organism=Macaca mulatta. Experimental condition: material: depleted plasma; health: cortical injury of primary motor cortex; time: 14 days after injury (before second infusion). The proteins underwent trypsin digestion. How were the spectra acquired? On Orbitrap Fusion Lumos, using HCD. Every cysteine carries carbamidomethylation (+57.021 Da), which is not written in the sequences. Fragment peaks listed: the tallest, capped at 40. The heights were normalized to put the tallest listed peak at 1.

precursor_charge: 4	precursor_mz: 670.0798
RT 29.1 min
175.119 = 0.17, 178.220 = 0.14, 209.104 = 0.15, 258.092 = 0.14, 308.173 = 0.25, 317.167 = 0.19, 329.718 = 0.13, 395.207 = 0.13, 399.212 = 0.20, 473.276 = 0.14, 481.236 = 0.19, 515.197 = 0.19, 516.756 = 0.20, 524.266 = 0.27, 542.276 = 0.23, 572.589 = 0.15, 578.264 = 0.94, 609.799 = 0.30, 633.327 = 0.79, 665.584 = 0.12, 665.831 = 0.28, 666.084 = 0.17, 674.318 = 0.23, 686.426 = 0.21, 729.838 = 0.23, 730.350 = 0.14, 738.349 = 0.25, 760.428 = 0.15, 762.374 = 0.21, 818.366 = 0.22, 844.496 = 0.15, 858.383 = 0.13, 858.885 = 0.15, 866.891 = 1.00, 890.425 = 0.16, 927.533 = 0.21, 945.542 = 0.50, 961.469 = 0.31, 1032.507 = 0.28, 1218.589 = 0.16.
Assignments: 175.119 [y1] | 399.212 [y3] | 633.327 [y5] | 317.167 [y5^2+] | 762.374 [y6] | 890.425 [y7] | 961.469 [y8] | 481.236 [y8^2+] | 1032.507 [y9] | 516.756 [y9^2+] | 1218.589 [y10] | 609.799 [y10^2+] | 674.318 [y11^2+] | 738.349 [y12^2+] | 818.366 [y13^2+] | 866.891 [y14^2+] | 578.264 [y14^3+] | 686.426 [b7] | 844.496 [b9] | 945.542 [b10] | 473.276 [b10^2+] | 729.838 [y12-NH3^2+] | 858.383 [y14-NH3^2+] | 927.533 [b10-H2O] | 665.584 [prec-H2O^4+] | 665.831 [prec-NH3^4+] | 258.092 [int. PC] | 515.197 [int. PCQE] | 666.084 [prec-NH3^4+ M+1] | 858.885 [y14-NH3^2+ M+1]
Top hit: GKKATTVTGTPCQEWAAQEPHSHR
Match confidence: almost certain, 99%
Next best: none in contention
Formula: C113H177N37O37S
Monoisotopic mass: 2676.2827 Da
Precursor mass error: +2.8 ppm
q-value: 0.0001
Protein: Plasminogen (PLG, P12545)
Protein positions: 491-514
Protein's organism: Macaca mulatta
Measured neutral mass: 2676.290 Da